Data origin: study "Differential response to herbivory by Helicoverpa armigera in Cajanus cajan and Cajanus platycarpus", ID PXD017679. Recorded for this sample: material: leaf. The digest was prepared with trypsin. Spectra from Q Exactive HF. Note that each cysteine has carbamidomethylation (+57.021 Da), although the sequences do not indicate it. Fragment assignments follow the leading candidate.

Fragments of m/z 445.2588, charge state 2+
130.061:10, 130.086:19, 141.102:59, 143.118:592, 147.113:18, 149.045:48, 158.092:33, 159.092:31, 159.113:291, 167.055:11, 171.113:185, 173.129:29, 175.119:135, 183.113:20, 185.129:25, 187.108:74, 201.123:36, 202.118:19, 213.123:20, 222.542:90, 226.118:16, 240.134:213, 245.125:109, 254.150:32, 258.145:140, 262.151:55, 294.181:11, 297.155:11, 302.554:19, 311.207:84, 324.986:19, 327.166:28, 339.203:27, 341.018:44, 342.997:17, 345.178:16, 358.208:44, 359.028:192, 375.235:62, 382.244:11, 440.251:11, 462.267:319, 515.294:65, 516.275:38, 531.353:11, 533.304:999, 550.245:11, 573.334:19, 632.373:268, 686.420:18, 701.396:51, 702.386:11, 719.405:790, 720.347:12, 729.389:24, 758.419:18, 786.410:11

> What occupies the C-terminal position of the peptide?
Arginine, i.e. R.

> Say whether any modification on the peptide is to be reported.
The answer is no.

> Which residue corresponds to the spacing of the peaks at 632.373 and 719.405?
Delta = 87.032; match: serine (S) (residue mass 87.032).

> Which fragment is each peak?
175.119 (y1), 262.151 (y2), 375.235 (y3), 462.267 (y4), 533.304 (y5), 632.373 (y6), 719.405 (y7), 171.113 (b2), 258.145 (b3), 158.092 (y1-17), 245.125 (y2-17), 358.208 (y3-17), 515.294 (y5-18), 516.275 (y5-17), 701.396 (y7-18), 240.134 (b3-18), 339.203 (b4-18), 143.118 (a2), 159.113 (int(SV-28)), 173.129 (int(LS-28)), 183.113 (int(LS-18)), 187.108 (int(SV)), 201.123 (int(LS)), 345.178 (int(SVAS))

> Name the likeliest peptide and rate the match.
{"GLSVASLSR": "99%"}

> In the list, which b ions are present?
b2 and b3.

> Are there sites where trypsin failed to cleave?
There are none.